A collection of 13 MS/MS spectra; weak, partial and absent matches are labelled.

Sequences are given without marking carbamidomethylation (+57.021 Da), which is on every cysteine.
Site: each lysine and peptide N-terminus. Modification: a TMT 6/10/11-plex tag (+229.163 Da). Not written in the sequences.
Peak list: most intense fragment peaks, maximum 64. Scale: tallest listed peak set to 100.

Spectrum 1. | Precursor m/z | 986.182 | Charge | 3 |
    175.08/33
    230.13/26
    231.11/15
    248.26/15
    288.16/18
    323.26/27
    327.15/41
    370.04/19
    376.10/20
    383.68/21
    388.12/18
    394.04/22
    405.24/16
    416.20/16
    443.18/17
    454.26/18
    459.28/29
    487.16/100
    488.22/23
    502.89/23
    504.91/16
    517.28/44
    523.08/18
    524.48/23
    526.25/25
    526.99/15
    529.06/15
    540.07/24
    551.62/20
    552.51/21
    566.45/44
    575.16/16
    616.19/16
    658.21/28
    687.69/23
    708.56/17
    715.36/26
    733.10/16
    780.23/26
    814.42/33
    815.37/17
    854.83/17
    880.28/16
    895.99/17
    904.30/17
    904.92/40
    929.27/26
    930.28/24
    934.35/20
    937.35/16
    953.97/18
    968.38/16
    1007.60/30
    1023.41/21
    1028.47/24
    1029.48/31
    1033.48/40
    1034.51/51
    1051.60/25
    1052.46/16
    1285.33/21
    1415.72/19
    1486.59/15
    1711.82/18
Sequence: RTPS(ph)LALTPPQAEQEVDVLDVNVR (prob. 70%); else RT(ph)PSLALTPPQAEQEVDVLDVNVR (prob. 25%)
Taxon: Homo sapiens
Annotated peaks (best match):
175.08 → y1
327.15 → b4-H3PO4++
370.04 → y3-H2O
376.10 → b4++
383.68 → b5-H3PO4++
388.12 → y3
459.28 → a2
487.16 → y4 or b2
526.25 → b8-H3PO4++
575.16 → b8++ or b9-H3PO4++
715.36 → y6
814.42 → y7
815.37 → y7 M+1
904.92 → y16++
929.27 → y8
1028.47 → y9
1051.60 → b8-H3PO4
1052.46 → b8-H3PO4 M+1
1285.33 → b21++

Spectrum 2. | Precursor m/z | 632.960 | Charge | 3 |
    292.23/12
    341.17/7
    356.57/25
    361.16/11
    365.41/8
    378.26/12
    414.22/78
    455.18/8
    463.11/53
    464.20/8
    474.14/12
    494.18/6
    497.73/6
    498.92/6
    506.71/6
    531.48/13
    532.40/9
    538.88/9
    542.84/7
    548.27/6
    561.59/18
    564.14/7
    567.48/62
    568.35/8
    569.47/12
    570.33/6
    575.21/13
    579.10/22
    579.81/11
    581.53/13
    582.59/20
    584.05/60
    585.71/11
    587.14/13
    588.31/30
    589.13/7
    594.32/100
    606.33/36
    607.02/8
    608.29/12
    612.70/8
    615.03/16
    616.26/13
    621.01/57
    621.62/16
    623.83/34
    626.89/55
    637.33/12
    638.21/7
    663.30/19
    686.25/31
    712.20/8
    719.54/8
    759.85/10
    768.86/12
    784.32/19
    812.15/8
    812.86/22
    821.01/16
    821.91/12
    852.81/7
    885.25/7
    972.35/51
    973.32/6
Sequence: RQS(ph)EDSTFYLGER (prob. 99%)
Chemical formula: C75[13C]4H123N21[15N]O30P
Explained intensity: 33%
Taxon: Homo sapiens
Stretches of unproven order: R1-S3, E4-D5, G11-R13
Annotated peaks:
292.23 → b3-H3PO4++
341.17 → b3++
361.16 → y3
414.22 → b5-H3PO4++
463.11 → b5++
474.14 → y4
497.73 → b6-H2O++
506.71 → b6++
548.27 → b7-H2O++
626.89 → p-H2O+++
637.33 → y5
663.30 → b3-H2O or b9-H3PO4++
759.85 → b10-H2O++
768.86 → b10++
784.32 → y6
812.86 → b12-H3PO4++
885.25 → y7
972.35 → y8
973.32 → y8 M+1

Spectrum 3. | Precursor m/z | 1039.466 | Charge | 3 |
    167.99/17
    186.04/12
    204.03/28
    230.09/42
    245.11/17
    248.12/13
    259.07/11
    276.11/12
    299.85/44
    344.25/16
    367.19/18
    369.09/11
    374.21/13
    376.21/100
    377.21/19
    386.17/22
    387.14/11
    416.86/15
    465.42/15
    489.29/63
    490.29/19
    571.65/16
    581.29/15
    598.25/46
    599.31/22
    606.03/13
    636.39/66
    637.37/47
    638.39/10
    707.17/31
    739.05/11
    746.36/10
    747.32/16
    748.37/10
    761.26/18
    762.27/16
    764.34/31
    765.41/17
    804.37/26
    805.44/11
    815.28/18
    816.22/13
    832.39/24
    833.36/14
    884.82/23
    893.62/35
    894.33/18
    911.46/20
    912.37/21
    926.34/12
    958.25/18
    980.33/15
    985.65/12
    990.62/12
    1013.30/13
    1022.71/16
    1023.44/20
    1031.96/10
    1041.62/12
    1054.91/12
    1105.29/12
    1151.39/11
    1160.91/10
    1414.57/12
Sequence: RPDYAPM(ox)ES(ph)SDEEDEEFQFIK (prob. 65%); else RPDYAPM(ox)ESS(ph)DEEDEEFQFIK (prob. 30%)
Taxon: Homo sapiens
Annotated peaks (best match):
245.11 → y2++
299.85 → b3++
376.21 → y1
377.21 → y1 M+1
386.17 → b1
416.86 → b5++
465.42 → b6++
489.29 → y2
490.29 → y2 M+1
581.29 → b3-NH3
598.25 → b3
599.31 → b3 M+1
636.39 → y3
707.17 → y9++
746.36 → y4-H2O
761.26 → b4
764.34 → y4
765.41 → y4 M+1
804.37 → a5
832.39 → b5
833.36 → b5 M+1
911.46 → y5
912.37 → b6-NH3
1023.44 → y6-NH3

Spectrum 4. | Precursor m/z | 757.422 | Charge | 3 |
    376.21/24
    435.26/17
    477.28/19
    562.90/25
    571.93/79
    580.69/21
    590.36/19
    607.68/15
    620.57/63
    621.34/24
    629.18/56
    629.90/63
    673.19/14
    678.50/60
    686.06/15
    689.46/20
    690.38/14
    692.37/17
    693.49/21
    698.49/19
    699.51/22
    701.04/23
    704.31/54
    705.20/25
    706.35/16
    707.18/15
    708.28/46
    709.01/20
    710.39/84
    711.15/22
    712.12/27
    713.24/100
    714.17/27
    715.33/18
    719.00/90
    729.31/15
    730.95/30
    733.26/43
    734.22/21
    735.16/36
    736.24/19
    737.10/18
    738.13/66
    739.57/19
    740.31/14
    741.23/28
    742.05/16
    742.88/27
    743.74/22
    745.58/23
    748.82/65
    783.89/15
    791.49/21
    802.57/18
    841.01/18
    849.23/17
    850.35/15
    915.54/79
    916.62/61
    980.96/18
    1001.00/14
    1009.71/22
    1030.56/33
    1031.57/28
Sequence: S(ph)TSRDRLDDIIVLTK (prob. 50%); else STS(ph)RDRLDDIIVLTK (prob. 35%); else ST(ph)SRDRLDDIIVLTK (prob. 15%)
Taxon: Homo sapiens
Annotated peaks (best match):
376.21 → y1
477.28 → y2
571.93 → b8-H3PO4++
590.36 → y3
620.57 → b8++
629.90 → y9++
678.50 → b9++
686.06 → b10-H3PO4++
689.46 → y4
708.28 → y10++
735.16 → b10++
741.23 → b4
742.05 → b4 M+1
791.49 → b11++
802.57 → y5
841.01 → b12++
915.54 → y6
1030.56 → y7

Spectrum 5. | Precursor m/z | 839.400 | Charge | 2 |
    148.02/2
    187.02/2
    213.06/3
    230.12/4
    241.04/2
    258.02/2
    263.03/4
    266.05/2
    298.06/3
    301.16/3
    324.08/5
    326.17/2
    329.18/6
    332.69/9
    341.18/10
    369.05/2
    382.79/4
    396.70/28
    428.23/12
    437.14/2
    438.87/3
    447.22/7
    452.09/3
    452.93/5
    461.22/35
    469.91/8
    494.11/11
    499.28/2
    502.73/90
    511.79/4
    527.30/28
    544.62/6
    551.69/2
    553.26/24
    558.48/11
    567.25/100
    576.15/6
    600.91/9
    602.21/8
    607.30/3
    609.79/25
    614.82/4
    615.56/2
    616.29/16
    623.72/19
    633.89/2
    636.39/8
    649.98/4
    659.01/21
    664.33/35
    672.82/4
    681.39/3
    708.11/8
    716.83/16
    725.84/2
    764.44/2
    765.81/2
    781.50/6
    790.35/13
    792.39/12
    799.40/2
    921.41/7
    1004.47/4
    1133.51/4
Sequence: VVVHQET(ph)EIADE (prob. 99%)
Chemical formula: C66[13C]4H114N16[15N]O28P
Explained intensity: 62%
Taxon: Homo sapiens
Stretches of unproven order: I9-A10
Annotated peaks:
148.02 → y1
263.03 → y2
301.16 → a1
329.18 → b1
428.23 → b2
447.22 → y4
461.22 → b6++
499.28 → a3
502.73 → b7-H3PO4++
527.30 → b3
567.25 → b8-H3PO4++
576.15 → y5
616.29 → b8++
623.72 → b9-H3PO4++
636.39 → a4
664.33 → b4
716.83 → b11-H3PO4++
764.44 → a5
790.35 → p-H3PO4++
792.39 → b5
921.41 → b6
1004.47 → b7-H3PO4
1133.51 → b8-H3PO4

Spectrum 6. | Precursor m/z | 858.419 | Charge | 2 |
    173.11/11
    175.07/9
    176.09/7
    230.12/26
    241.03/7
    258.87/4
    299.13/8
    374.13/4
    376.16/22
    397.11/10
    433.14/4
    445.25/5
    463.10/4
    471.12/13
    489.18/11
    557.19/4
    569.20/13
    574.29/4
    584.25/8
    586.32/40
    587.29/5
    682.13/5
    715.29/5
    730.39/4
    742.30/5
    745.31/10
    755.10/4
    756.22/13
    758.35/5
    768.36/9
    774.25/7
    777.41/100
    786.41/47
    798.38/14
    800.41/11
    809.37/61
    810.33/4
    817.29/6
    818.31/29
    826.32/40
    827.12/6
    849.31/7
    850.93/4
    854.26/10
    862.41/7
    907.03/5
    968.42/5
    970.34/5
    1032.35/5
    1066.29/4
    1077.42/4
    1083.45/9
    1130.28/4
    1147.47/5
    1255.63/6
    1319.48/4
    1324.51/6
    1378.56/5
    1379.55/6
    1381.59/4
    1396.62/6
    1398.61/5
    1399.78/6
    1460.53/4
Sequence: S(ph)GDLGDM(ox)EPLK (prob. 99%)
Chemical formula: C64[13C]8H121N14[15N]2O27PS
Explained intensity: 39%
Taxon: Homo sapiens
Stretches of unproven order: G2-D3, G5-D6
Annotated peaks:
376.16 → y1
397.11 → b1
471.12 → b3-H3PO4
489.18 → y2
569.20 → b3
574.29 → y8++
584.25 → b4-H3PO4
586.32 → y3
587.29 → y3 M+1
682.13 → b4
715.29 → y4
756.22 → b6-H3PO4
809.37 → p-H3PO4++
826.32 → a6
849.31 → p-H2O++
854.26 → b6
862.41 → y5
1032.35 → b8-H3PO4
1130.28 → b8
1147.47 → y8

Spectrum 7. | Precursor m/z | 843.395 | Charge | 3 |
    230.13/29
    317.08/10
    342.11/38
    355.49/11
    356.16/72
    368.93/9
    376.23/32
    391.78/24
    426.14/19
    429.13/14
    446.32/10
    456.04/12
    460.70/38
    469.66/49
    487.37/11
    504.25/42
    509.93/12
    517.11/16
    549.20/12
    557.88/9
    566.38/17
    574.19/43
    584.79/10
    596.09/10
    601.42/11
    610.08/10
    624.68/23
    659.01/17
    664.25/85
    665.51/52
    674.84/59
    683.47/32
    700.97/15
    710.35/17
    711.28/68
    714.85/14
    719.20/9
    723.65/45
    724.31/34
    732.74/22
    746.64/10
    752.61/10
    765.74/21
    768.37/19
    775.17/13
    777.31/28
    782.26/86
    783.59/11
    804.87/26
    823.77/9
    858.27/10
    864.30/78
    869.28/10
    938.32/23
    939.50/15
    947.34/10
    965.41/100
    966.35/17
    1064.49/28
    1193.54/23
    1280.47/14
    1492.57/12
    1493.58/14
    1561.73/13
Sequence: SEAGHASS(ph)PDSEVTSLCQK (prob. 80%); else SEAGHAS(ph)SPDSEVTSLCQK (prob. 15%)
Taxon: Homo sapiens
Annotated peaks (best match):
317.08 → b1
356.16 → b5++
376.23 → y1
391.78 → b6++
469.66 → b8-H3PO4++
504.25 → y2
517.11 → b3
574.19 → b4
624.68 → b10++
664.25 → y3
711.28 → b5
723.65 → b12-H2O++
732.74 → b12++
746.64 → y11++
777.31 → y4
782.26 → b6 or b13++
823.77 → b14-H2O++
864.30 → y5
869.28 → b7
938.32 → b8-H3PO4
939.50 → b8-H3PO4 M+1
947.34 → y6-H2O
965.41 → y6
966.35 → y6 M+1
1064.49 → y7
1193.54 → y8
1280.47 → y9
1492.57 → y11
1561.73 → y12-H3PO4

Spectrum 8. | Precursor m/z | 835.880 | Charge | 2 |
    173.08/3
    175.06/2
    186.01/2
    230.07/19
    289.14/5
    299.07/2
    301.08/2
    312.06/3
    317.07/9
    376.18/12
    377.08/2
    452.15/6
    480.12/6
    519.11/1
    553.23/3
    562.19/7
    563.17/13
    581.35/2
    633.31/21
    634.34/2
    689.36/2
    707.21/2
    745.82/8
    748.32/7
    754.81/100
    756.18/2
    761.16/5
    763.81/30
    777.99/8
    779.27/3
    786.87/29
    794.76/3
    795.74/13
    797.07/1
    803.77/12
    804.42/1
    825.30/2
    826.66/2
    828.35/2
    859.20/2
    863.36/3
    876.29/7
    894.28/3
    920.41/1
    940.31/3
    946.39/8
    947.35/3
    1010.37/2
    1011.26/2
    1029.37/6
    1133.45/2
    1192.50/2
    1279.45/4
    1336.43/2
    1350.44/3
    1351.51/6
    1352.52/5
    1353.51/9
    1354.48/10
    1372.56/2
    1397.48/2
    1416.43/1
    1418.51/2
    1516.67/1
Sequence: SYT(ph)M(ox)DDAWK (prob. 98%)
Chemical formula: C65[13C]8H110N13[15N]2O25PS
Explained intensity: 31%
Taxon: Homo sapiens
Stretches of unproven order: T3-M4
Annotated peaks:
289.14 → a1
317.07 → b1
376.18 → y1
377.08 → y1 M+1
452.15 → a2
480.12 → b2
562.19 → y2
563.17 → b3-H3PO4
633.31 → y3
634.34 → y3 M+1
748.32 → y4
786.87 → p-H3PO4++
825.30 → b5-H3PO4
863.36 → y5
940.31 → b6-H3PO4
1336.43 → y8-H2O
1354.48 → y8

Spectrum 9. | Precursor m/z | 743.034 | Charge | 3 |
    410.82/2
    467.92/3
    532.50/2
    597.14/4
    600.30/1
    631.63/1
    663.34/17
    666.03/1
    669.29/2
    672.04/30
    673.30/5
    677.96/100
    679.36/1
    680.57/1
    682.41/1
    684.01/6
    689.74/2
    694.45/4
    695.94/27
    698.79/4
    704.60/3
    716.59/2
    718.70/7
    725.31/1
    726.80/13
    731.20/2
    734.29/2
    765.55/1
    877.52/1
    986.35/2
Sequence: EQLS(ph)TS(ph)EENSKK (prob. 70%); else EQLST(ph)S(ph)EENSKK (prob. 20%); else EQLS(ph)T(ph)SEENSKK (prob. 10%)
Annotated peaks (best match):
467.92 → y4++
532.50 → y5++
597.14 → y6++
698.79 → b10-H3PO4++
704.60 → b9++
716.59 → y2-NH3

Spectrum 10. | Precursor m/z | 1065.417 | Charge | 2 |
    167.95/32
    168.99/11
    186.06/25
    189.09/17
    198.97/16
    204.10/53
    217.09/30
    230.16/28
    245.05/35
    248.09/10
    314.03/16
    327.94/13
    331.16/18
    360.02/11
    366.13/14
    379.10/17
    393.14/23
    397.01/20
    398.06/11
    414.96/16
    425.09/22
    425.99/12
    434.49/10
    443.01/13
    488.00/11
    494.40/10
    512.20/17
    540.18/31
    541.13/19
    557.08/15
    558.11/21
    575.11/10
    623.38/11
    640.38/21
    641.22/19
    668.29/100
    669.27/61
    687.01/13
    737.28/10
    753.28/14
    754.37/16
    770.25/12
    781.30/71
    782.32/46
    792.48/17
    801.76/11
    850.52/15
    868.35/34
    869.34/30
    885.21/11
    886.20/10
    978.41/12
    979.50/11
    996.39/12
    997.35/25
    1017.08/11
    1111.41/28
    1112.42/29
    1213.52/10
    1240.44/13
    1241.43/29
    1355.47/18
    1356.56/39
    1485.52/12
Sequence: YFQISQDEDES(ph)ESED (prob. 75%); else YFQISQDEDESES(ph)ED (prob. 20%)
Taxon: Homo sapiens
Annotated peaks (best match):
393.14 → b1
512.20 → a2
540.18 → b2
640.38 → a3
668.29 → b3
753.28 → a4
781.30 → b4
782.32 → b4 M+1
868.35 → b5
978.41 → b6-H2O
996.39 → b6
1111.41 → b7
1240.44 → b8
1355.47 → b9

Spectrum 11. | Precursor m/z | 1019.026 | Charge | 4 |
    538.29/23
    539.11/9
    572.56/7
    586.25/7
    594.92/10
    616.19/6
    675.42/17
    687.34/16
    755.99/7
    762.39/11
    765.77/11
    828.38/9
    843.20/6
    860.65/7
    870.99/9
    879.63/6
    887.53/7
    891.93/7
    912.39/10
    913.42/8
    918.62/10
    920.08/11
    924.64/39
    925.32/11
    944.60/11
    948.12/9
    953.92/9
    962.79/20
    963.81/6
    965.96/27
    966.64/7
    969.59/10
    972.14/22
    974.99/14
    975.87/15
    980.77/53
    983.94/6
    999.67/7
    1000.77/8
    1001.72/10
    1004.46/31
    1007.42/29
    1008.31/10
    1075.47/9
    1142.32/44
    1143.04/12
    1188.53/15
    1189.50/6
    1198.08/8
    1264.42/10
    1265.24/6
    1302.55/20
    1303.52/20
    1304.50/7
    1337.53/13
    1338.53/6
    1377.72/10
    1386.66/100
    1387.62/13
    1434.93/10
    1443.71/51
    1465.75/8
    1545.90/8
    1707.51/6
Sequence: none found

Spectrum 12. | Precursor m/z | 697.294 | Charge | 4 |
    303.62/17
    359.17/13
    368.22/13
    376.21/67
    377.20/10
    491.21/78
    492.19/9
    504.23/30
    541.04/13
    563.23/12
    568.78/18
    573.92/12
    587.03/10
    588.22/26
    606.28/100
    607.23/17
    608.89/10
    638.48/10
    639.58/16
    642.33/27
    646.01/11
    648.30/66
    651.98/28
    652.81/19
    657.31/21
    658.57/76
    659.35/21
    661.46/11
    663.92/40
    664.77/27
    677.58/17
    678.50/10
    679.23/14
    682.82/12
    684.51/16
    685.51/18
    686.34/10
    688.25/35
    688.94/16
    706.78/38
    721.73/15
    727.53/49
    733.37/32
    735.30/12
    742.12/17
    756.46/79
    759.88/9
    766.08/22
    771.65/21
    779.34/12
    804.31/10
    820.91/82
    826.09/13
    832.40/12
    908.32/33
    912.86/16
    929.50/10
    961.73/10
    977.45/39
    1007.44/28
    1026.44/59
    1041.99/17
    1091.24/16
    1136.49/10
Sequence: FGESEEVEM(ox)EVES(ph)DEEDDK (prob. 99%)
Chemical formula: C106[13C]8H175N22[15N]2O52PS
Explained intensity: 52%
Taxon: Homo sapiens
Stretches of unproven order: F1-E3, S4-E5, S13-D14
Annotated peaks:
303.62 → y3++
359.17 → y1-NH3
368.22 → y4++
376.21 → y1
491.21 → y2
492.19 → y2 M+1
563.23 → b3
573.92 → y7++
606.28 → y3
607.23 → y3 M+1
642.33 → b9++
688.25 → y9++
706.78 → b10++
735.30 → y4
756.46 → b11++
779.34 → b5
820.91 → b12++
826.09 → y11++
908.32 → b6
912.86 → b14-H3PO4++
961.73 → b14++
977.45 → b15-H3PO4++
1007.44 → b7
1026.44 → b15++
1041.99 → b16-H3PO4++
1136.49 → b8

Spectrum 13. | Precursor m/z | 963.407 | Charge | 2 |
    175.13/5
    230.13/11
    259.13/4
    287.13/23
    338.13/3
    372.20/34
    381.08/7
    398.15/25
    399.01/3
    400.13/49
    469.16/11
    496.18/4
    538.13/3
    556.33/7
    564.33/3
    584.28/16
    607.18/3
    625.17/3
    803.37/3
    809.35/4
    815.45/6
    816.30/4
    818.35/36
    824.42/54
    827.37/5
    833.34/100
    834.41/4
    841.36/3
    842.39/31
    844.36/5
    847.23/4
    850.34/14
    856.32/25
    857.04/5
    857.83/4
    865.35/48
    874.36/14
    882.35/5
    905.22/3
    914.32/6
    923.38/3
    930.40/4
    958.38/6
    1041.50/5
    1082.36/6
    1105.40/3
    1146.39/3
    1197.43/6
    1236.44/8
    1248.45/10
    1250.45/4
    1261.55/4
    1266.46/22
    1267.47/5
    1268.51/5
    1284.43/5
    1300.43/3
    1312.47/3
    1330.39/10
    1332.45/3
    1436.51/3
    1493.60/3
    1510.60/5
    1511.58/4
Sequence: GLPSPYNM(ox)S(ph)SAPGS(ph)R (prob. 80%); else GLPSPYNM(ox)SS(ph)APGS(ph)R (prob. 20%)
Taxon: Homo sapiens
Annotated peaks (best match):
175.13 → y1
259.13 → a1
287.13 → b1
372.20 → a2
381.08 → y3-H2O
398.15 → y4-H3PO4
400.13 → b2
469.16 → y5-H3PO4 or a3
496.18 → y4
584.28 → b4
844.36 → b6
930.40 → a7
958.38 → b7
1082.36 → y9
1105.40 → b8
1261.55 → b10-H3PO4
1332.45 → b11-H3PO4
1510.60 → b12-NH3
1511.58 → b12-NH3 M+1

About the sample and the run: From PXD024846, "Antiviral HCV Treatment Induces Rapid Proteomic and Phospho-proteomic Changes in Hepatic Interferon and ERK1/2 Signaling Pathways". This one is from Homo sapiens. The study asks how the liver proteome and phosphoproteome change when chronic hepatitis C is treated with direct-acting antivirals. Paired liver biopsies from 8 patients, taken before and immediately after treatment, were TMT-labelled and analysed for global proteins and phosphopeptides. Instrument used: Orbitrap Fusion. Low-resolution MS/MS; allow 0.5 m/z on fragment masses.